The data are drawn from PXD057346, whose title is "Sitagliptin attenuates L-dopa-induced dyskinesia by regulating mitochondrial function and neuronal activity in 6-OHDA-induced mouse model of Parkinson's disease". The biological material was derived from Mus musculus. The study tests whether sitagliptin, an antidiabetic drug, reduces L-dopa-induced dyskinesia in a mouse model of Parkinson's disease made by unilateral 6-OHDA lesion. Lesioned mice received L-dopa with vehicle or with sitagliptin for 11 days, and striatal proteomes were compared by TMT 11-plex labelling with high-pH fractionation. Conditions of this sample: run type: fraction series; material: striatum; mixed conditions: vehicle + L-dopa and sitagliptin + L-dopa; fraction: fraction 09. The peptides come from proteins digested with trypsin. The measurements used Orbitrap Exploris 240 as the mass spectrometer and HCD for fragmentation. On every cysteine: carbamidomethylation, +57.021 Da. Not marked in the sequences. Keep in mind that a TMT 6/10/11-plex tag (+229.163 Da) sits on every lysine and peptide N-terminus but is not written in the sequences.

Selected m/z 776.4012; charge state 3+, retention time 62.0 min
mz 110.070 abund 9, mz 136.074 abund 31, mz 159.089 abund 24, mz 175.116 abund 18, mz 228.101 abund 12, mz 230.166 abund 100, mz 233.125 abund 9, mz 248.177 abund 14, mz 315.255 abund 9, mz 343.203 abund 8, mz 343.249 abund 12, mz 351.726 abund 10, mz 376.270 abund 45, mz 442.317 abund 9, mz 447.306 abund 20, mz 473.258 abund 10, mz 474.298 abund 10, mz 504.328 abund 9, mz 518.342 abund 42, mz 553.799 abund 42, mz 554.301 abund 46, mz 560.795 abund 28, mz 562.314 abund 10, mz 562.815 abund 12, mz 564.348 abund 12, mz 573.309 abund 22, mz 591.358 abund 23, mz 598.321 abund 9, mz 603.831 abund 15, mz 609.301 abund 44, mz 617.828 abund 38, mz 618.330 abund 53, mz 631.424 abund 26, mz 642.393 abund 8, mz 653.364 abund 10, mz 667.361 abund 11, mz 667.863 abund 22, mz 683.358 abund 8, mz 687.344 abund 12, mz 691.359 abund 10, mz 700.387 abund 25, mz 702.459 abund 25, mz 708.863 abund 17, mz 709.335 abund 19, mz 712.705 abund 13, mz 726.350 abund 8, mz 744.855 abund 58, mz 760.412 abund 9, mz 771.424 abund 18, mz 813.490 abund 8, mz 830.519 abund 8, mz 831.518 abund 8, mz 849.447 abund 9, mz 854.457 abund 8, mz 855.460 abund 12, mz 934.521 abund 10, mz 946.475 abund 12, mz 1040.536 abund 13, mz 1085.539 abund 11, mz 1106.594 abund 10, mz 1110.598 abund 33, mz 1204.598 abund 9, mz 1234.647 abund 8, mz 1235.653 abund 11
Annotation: 376.270 = y1 +K; 504.328 = y2 +Q; 591.358 = y3 +S; 1110.598 = y7; 691.359 = y9++ +RN[Deamidated]; 343.249 = b1 +I; 442.317 = b2 +V; 760.412 = b5 +TCG; 946.475 = b7 +AD; 609.301 = b9++ +RN[Deamidated]; 726.350 = b11++ +AY; 1085.539 = b8-NH3; 315.255 = a1; 136.074 = immonium Y; 159.089 = immonium W; 230.166 = cleaved tag
Likeliest peptide: IVTCGADRN[Deamidated]AYVWSQK
Certainty: secure
Competing matches: none close
PTMs: deamidation on N9; Chemical formula: C97[13C]8H165N25[15N]2O30S; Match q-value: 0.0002; Neutral mass: 2326.182 Da; Order taken from the database: T3-G5, A6-D7, R8-N9, A10-Y11, V12-W13